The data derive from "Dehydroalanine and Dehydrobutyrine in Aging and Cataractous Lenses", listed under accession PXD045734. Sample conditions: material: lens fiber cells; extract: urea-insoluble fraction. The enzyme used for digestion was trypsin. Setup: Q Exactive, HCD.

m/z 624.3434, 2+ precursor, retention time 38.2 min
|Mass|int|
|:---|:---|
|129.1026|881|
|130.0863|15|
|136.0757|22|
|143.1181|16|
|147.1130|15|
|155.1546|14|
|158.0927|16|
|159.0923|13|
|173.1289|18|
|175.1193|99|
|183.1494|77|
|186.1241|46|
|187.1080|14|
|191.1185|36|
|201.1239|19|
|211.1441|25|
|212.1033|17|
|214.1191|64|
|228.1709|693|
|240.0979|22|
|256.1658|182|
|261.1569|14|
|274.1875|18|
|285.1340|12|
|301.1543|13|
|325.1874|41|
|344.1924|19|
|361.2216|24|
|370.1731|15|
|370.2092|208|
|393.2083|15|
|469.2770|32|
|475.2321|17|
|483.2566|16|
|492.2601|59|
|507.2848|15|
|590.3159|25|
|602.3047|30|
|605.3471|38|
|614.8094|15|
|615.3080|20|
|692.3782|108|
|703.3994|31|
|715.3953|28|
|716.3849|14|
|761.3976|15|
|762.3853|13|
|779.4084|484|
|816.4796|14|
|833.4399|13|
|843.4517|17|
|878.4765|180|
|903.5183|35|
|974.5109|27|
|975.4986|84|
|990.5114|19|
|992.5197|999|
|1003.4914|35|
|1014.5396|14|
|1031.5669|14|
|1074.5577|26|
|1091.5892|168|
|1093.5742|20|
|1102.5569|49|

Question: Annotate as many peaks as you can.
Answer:
* 129.1026 = a1
* 158.0927 = y1-NH3
* 173.1289 = internal-SI-CO
* 175.1193 = y1
* 186.1241 = internal-VN-CO
* 187.1080 = internal-VS
* 201.1239 = internal-SI
* 214.1191 = internal-VN
* 228.1709 = a2
* 256.1658 = b2
* 274.1875 = y2
* 344.1924 = y3-NH3
* 361.2216 = y3
* 370.2092 = b3
* 469.2770 = b4
* 475.2321 = y4-NH3
* 492.2601 = y4
* 605.3471 = y5
* 692.3782 = y6
* 761.3976 = y7-H2O
* 762.3853 = y7-NH3
* 779.4084 = y7
* 878.4765 = y8
* 975.4986 = y9-NH3
* 992.5197 = y9
* 1074.5577 = y10-NH3
* 1091.5892 = y10

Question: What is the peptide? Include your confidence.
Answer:
#1 [Carbamidomethyl]-VVNVSSIMSVR (very likely, 85%)

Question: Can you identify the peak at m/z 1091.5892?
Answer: At m/z 1091.5892: y10, corresponding to the last 10 residues (VNVSSIMSVR), charge 1+.